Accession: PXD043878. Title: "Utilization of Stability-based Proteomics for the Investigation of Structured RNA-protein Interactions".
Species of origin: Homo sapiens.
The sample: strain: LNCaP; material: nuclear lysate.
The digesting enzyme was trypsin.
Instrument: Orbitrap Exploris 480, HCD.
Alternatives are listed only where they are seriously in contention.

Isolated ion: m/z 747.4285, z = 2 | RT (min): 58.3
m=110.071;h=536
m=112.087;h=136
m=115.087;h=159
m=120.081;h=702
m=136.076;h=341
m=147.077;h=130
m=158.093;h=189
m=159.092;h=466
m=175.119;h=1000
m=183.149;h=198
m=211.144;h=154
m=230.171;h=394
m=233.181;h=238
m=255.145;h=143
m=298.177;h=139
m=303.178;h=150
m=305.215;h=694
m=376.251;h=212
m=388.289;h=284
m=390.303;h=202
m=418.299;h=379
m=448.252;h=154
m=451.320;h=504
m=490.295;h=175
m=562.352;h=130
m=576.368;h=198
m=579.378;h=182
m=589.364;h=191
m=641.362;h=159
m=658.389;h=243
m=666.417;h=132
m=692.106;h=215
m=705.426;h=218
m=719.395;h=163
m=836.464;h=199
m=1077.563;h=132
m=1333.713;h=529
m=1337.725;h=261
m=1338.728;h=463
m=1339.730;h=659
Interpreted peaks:
  175.119 y1
  305.215 whole tag
  159.092 immonium W
  418.299 b1
  658.389 y6
  705.426 b3
  390.303 a1
  836.464 b4
  158.093 y1-NH3
  641.362 y6-NH3
  448.252 y4
  298.177 int(PIS)
  112.087 immonium R-NH3
Candidates, best first:
1. (tmtpro)-LWTMPISSVR: firm, 99%
Molecular formula: C62[13C]7H113N15[15N]2O17S; Calculated monoisotopic mass: 1492.8397 Da; Error: +1.9 ppm; Explained intensity: 36%; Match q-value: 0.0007; Species: Homo sapiens; Order taken from the database: W2-T3, P5-I6, S7-V9